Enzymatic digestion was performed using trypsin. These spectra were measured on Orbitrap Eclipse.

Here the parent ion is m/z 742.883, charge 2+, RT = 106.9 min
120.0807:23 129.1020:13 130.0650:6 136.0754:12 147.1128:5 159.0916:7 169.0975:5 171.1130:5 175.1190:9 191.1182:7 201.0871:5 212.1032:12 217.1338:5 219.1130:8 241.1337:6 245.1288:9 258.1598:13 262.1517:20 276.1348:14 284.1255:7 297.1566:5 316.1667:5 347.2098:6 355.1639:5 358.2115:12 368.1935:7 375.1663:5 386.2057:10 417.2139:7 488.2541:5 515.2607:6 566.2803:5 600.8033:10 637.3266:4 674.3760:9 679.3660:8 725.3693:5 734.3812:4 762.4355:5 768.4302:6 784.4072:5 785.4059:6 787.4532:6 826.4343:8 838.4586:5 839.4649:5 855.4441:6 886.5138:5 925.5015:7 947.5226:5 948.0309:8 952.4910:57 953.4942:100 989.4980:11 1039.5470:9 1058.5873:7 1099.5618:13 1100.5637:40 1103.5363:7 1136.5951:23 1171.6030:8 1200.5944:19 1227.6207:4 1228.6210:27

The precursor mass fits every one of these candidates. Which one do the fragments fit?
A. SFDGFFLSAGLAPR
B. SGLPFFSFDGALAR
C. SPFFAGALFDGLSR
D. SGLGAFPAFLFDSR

D

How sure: almost certain
Identified fragments:
m/z 175.1190: y1
m/z 262.1517: y2
m/z 637.3266: y5
m/z 784.4072: y6
m/z 855.4441: y7
m/z 952.4910: y8
m/z 1099.5618: y9
m/z 1227.6207: y11
m/z 386.2057: b5
m/z 245.1288: y2-NH3
m/z 297.1566: b4-H2O
m/z 368.1935: b5-H2O
m/z 515.2607: b6-H2O
m/z 358.2115: a5
m/z 276.1348: internal GAF
m/z 316.1667: internal AFP
m/z 120.0807: immonium F